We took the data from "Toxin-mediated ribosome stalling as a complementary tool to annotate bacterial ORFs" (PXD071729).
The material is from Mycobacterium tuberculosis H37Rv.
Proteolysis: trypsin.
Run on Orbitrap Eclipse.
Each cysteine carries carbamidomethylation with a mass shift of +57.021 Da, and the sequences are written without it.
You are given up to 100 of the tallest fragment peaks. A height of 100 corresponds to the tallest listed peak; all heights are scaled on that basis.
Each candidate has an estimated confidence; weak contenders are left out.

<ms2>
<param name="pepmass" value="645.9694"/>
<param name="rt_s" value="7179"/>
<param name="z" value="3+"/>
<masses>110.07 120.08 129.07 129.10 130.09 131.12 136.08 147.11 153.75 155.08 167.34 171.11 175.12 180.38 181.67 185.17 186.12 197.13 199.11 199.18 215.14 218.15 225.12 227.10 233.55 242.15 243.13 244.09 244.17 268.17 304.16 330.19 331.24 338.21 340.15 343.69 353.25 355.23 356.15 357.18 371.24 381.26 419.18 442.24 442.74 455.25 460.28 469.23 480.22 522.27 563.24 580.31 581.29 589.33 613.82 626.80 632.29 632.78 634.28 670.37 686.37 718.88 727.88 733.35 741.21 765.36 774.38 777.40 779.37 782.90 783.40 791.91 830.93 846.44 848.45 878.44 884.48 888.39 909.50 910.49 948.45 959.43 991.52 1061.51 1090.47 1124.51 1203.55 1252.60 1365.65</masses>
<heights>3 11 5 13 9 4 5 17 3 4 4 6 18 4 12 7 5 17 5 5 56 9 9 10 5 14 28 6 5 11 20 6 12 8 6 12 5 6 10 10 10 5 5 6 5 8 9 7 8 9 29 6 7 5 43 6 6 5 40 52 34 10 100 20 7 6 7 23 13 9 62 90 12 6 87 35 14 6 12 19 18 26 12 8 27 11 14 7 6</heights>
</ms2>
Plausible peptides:
1. MDLDRDAAAMLVAGSDER: 0.99
Elemental formula: C77H130N24O30S2
Monoisotopic mass: 1934.8826 Da
Share of listed intensity explained: 16%
From protein: Probable oxidoreductase (Rv1257c, Q11061)
Position in protein: 265-282
Protein's organism: Mycobacterium tuberculosis
Observed mass: 1934.886 Da
Labelled peaks: 634.28 y6, 563.24 y5, 1090.47 b10, 959.43 b9, 304.16 y2, 733.35 y7, 175.12 y1, 1203.55 b11, 480.22 b9^2, 846.44 y8, 888.39 b8
Apparently also in the isolation window: ELLQDLGREPTPEELAK, 3+, precursor 646.68. Ions: 147.11 y1, 218.15 y2, 243.13 b2, 331.24 y3, 460.28 y4, 686.37 y6, 884.48 y8